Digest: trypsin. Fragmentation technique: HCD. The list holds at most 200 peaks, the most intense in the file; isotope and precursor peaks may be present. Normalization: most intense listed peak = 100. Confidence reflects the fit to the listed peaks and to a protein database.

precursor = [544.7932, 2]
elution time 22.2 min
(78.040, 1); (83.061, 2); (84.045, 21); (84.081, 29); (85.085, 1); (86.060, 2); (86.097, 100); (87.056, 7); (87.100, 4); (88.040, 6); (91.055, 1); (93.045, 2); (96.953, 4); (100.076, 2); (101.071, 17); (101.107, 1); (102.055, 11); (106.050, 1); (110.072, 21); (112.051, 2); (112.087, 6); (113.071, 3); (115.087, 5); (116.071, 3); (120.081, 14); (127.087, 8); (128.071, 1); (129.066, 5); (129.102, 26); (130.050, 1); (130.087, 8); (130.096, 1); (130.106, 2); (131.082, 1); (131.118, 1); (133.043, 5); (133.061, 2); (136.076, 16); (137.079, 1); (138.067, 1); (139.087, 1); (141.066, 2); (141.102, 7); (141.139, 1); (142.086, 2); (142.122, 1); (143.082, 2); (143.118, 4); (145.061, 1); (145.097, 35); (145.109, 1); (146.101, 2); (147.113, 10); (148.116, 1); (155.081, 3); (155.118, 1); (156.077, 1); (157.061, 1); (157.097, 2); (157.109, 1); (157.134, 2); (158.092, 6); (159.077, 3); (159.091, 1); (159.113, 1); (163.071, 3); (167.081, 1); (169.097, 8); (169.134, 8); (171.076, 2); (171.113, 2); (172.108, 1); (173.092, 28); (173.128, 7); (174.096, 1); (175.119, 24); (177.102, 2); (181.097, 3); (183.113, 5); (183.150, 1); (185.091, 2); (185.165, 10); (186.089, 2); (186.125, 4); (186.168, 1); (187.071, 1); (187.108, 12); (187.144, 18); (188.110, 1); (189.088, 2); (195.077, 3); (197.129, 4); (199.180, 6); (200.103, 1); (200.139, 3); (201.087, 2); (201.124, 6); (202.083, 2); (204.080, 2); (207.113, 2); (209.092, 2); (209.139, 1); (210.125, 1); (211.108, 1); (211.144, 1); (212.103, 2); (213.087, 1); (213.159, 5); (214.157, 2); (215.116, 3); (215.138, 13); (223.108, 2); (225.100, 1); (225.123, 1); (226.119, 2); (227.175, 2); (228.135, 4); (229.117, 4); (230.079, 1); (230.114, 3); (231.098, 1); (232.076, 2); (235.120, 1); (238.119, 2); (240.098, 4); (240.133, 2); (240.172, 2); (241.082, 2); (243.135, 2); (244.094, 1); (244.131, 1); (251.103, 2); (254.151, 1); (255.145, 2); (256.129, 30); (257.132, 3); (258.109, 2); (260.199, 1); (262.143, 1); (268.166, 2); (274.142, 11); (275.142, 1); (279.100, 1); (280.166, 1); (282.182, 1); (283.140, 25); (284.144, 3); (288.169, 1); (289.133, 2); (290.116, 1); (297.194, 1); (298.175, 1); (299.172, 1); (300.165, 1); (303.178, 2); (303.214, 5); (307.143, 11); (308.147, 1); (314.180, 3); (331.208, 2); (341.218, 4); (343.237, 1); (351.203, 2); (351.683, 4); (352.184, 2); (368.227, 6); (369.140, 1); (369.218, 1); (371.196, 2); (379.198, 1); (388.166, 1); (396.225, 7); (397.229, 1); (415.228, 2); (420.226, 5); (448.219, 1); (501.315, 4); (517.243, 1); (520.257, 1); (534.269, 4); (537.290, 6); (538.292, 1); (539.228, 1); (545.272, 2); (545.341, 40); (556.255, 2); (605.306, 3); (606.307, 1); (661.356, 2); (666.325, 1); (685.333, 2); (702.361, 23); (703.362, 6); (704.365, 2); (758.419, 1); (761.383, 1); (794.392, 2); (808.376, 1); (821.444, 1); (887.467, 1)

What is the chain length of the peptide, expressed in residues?
Number of residues: 10.

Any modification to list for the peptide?
Yes, the following: carbamidomethylation on C9.

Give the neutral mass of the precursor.
The m/z less the proton mass (1.00728), all multiplied by 2, is 1087.572 Da.

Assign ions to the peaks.
147.113 -> y1, 307.143 -> y2, 420.226 -> y3, 534.269 -> y4, 605.306 -> y5, 702.361 -> y6, 351.683 -> y6^2+, 173.092 -> b2, 274.142 -> b3, 129.102 -> y1-H2O, 130.087 -> y1-NH3, 289.133 -> y2-H2O, 290.116 -> y2-NH3, 517.243 -> y4-NH3, 685.333 -> y6-NH3, 155.081 -> b2-H2O, 256.129 -> b3-H2O, 145.097 -> a2, 282.182 -> internal-IPA, 283.140 -> internal-PAN, 299.172 -> internal-ANL, 388.166 -> internal-NLC(cam), 396.225 -> internal-IPAN, 556.255 -> internal-PANLC(cam), 84.081 -> imm(K-NH3), 86.097 -> imm(L/I), 87.056 -> imm(N), 101.107 -> imm(K), 133.043 -> imm(C(cam)), 85.085 -> imm(K-NH3) 13C, 87.100 -> imm(L/I) 13C, 146.101 -> a2 13C, 148.116 -> y1 13C, 174.096 -> b2 13C, 257.132 -> b3-H2O 13C, 284.144 -> internal-PAN 13C, 308.147 -> y2 13C, 352.184 -> y6^2+ 13C, 397.229 -> internal-IPAN 13C, 606.307 -> y5 13C, 703.362 -> y6 13C, 704.365 -> y6 13C2

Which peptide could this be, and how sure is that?
TATIPANLC(cam)K (0.99)

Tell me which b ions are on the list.
b2 and b3.